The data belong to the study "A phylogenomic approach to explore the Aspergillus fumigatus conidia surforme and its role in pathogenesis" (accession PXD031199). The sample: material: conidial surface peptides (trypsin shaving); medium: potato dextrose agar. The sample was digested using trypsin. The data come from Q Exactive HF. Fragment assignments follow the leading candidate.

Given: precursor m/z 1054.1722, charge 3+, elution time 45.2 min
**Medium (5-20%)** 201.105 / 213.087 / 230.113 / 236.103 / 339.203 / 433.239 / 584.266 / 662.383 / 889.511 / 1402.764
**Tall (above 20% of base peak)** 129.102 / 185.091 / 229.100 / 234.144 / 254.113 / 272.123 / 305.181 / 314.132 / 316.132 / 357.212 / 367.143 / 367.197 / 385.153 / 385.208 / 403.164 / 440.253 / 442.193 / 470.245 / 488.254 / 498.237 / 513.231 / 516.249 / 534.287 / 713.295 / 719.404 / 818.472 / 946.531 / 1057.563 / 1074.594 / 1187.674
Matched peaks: 234.14 -> y2+ +SK, 305.18 -> y3+ +A, 433.24 -> y4+ +Q, 534.29 -> y5+ +T, 662.38 -> y6+ +K, 719.40 -> y7+ +G, 818.47 -> y8+ +V, 889.51 -> y9+ +A, 946.53 -> y10+ +G, 1074.59 -> y11+ +Q, 1187.67 -> y12+ +L, 1402.76 -> y14+ +NT, 229.10 -> b2+ +MP, 316.13 -> b3+ +S, 403.16 -> b4+ +S, 516.25 -> b5+ +L, 129.10 -> y1-H2O+, 1057.56 -> y11-NH3+, 385.15 -> b4-H2O+, 498.24 -> b5-H2O+, 201.11 -> a2+, 488.25 -> a5+, 185.09 -> int PS, 213.09 -> int PD, 230.11 -> int TQ, 254.11 -> int PSS-H2O, 272.12 -> int PSS, 314.13 -> int PDT, 385.21 -> int PSSL, 442.19 -> int PDTGA, 513.23 -> int PDTGAA
Leading candidate: MPSSLPDTGAAAESEANENTLQGAVGKTQASK - confident
PTMs: none
Elemental formula: C129H214N38O52S
Calculated mass: 3159.4990 Da
Error: -1.3 ppm
Cleavages seen: 16 of 31
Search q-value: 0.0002
Neutral mass: 3159.495 Da